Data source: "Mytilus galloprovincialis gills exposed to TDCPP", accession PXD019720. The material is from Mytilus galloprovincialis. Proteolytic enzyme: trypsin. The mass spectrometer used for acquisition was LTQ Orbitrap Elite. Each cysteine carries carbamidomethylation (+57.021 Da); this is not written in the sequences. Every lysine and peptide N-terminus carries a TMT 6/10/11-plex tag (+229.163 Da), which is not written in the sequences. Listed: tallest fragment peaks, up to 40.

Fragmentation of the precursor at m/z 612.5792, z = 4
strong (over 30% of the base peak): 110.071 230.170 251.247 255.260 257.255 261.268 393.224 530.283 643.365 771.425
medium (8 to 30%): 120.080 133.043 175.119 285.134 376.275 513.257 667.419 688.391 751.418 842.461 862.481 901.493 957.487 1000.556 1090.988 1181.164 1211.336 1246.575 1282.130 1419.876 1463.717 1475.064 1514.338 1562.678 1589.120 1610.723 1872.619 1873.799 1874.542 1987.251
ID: CKDLIEICDAQIHFAR [0.99]
PTMs: only the fixed ones
Theoretical neutral mass: 2446.2867 Da
Error: +0.4 ppm
Intensity explained: 41%
Bonds covered: 8 of 15
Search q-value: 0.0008
Protein: Dynein heavy chain, axonemal (MGAL_10B063052, A0A8B6HBF9)
Protein positions: 492-507
Measured neutral mass: 2446.288 Da
Residues the ladder does not order: C1-D3, L4-C8, F14-A15
Matched peaks:
immonium H 110.071
immonium F 120.080
immonium C(cam) 133.043
y1 175.119
tag ion 230.170
y3 393.224
y4-NH3 513.257
y4 530.283
y5 643.365
y6 771.425
y7 842.461
b3 862.481
y8 957.487